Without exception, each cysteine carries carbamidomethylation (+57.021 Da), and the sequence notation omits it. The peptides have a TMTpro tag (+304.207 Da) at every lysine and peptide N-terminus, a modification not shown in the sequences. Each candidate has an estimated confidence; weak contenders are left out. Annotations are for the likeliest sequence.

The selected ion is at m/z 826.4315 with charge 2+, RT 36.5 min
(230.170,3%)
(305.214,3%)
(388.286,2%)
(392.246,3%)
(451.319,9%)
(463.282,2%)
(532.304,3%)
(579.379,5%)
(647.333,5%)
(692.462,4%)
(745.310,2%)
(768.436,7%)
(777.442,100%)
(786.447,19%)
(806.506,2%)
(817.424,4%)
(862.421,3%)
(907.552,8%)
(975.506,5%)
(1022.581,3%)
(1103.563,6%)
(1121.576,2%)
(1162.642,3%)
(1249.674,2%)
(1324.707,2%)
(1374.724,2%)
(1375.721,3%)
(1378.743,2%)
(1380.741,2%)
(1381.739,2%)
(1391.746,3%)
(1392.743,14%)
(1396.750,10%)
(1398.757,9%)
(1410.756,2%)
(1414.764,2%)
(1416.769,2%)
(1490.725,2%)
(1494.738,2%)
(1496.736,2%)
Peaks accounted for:
y1 +K: 451.319
y2 +Q: 579.379
y3 +L: 692.462
y4 +N: 806.506
y5 +T: 907.552
y6 +D: 1022.581
b1 +S: 392.246
b2 +A: 463.282
b4 +S(+79.97)D: 745.310
y8-H3PO4: 1162.642
b3-H3PO4: 532.304
b4-H3PO4: 647.333
b6-H3PO4: 862.421
b7-H3PO4: 975.506
b8-H3PO4: 1103.563
prec-H3PO4²⁺: 777.442
prec-H2O²⁺: 817.424
intact tag: 305.214
Interpretation: SAS(+79.97)DTNLQK, confident, 99%
Theoretical neutral mass: 1650.8475 Da
Intensity explained: 64%
Bonds covered: 8 of 8
Protein's organism: Homo sapiens
Residues the ladder does not order: none

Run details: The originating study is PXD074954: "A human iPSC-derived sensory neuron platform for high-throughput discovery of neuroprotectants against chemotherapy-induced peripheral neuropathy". The sample derives from Homo sapiens. The study builds a human iPSC-derived sensory neuron model of paclitaxel-induced axon degeneration and screens kinase inhibitors for neuroprotection, identifying STE20 kinases (MAP4K4, MINK1, TNIK) as targets. This dataset holds the 24 high-pH reversed-phase fractions of one TMTpro 18plex phosphoproteome multiplex, in which the compared conditions are mixed within each run. Sample details: run type: fraction series; extract: Fe-NTA phosphopeptide enrichment; fraction: 16. Protein digestion was performed with trypsin. The measurements used Orbitrap Ascend as the mass spectrometer and HCD for fragmentation.